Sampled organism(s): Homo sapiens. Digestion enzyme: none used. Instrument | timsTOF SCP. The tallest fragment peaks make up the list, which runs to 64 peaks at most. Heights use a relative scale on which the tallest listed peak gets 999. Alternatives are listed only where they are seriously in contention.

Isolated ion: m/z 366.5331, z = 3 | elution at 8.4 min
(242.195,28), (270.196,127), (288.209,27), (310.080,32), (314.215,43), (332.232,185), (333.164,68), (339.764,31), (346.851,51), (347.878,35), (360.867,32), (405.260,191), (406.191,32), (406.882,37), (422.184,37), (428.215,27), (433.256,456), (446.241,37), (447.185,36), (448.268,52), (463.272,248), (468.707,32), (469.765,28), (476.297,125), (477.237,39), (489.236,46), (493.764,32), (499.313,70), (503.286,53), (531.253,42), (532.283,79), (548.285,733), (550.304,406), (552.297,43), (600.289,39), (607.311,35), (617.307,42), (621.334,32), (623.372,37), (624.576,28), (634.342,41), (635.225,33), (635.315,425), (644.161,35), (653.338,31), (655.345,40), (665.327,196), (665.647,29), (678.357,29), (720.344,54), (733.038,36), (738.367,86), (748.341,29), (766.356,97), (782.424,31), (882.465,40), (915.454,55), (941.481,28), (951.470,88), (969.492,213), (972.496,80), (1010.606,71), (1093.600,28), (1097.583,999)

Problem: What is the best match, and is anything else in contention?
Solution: {"RLYDSMKGK": "confident, 99%"}

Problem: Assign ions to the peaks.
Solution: 332.232 y3, 463.272 y4, 550.304 y5, 665.327 y6, 333.164 y6^2, 941.481 y8, 270.196 b2, 433.256 b3, 548.285 b4, 635.315 b5, 766.356 b6, 951.470 b8, 314.215 y3-H2O, 446.241 y4-NH3, 532.283 y5-H2O, 406.191 y7-NH3^2, 531.253 b4-NH3, 617.307 b5-H2O, 748.341 b6-H2O, 242.195 a2, 405.260 a3, 738.367 a6, 1097.583 precursor

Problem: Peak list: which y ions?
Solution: y3, y4, y5, y6 and y8.

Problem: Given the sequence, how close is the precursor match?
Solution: The theoretical value, m/z 366.5306, yields a relative error of +6.9 ppm.